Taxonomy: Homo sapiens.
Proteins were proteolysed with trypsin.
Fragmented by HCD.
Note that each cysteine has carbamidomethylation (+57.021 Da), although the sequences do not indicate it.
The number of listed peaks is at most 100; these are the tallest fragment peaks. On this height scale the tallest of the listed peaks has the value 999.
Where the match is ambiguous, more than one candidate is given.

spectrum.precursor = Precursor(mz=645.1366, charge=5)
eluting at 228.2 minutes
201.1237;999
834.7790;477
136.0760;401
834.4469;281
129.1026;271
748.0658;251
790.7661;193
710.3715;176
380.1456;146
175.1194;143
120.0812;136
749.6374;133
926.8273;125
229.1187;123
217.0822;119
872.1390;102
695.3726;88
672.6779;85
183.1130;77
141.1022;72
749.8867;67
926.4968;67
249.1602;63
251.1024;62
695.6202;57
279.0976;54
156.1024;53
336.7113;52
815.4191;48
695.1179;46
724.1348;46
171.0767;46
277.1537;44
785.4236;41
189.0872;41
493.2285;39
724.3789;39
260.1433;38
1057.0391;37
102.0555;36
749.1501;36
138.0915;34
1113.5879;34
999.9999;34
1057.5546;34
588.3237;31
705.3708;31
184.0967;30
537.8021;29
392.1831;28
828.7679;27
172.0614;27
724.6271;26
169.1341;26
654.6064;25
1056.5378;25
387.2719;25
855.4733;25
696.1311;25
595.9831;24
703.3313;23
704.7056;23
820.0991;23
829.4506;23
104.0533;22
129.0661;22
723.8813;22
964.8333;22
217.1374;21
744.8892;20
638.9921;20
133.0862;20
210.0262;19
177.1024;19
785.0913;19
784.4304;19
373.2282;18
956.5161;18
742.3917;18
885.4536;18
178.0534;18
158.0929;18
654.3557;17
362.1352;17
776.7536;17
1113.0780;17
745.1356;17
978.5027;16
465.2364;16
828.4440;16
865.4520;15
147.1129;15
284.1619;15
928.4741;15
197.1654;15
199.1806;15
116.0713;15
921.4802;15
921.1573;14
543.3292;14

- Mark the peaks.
  y1 +R (175.1194), y3 +IV (387.2719), y5²⁺ +RE (336.7113), y9²⁺ (537.8021), y10²⁺ +T (588.3237), y12²⁺ +SF (705.3708), y14²⁺ +GY (815.4191), y15³⁺ +R (595.9831), y16³⁺ +E (638.9921), y17³⁺ +T (672.6779), y18³⁺ +L (710.3715), y19³⁺ +I (748.0658), y20³⁺ +K (790.7661), y21³⁺ +M (834.4469), y22³⁺ +L (872.1390), y23³⁺ +Y (926.4968), y24³⁺ +D (964.8333), b2 +DL (229.1187), b11²⁺ (654.3557), y1-NH3 (158.0929), y6-NH3 (784.4304), y7-NH3 (855.4733), y8-NH3 (956.5161), y9-NH3 (1057.5546), y17-NH3²⁺ (999.9999), y18-NH3²⁺ (1056.5378), y19-NH3²⁺ (1113.0780), b6-H2O (703.3313), a2 (201.1237), int. TD-CO (189.0872), int. TD (217.0822), int. YL-CO (249.1602), int. YS (251.1024), int. MK (260.1433), int. YL (277.1537), int. DY (279.0976), int. TDY-H2O (362.1352), int. LMK (373.2282), int. TDY (380.1456), int. DYL (392.1831), int. LTDY (493.2285), imm(E) (102.0555), imm(M) (104.0533), imm(F) (120.0812), imm(Y) (136.0760), y21³⁺ 13C (834.7790), y23³⁺ 13C (926.8273), y18-NH3²⁺ 13C (1057.0391), y19-NH3²⁺ 13C (1113.5879)

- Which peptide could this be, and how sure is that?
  {"DLTDYLMKILTERGYSFTTTAEREIVR": "near certain"}

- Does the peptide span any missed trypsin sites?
  After K8, R13 and R23; 3 in total.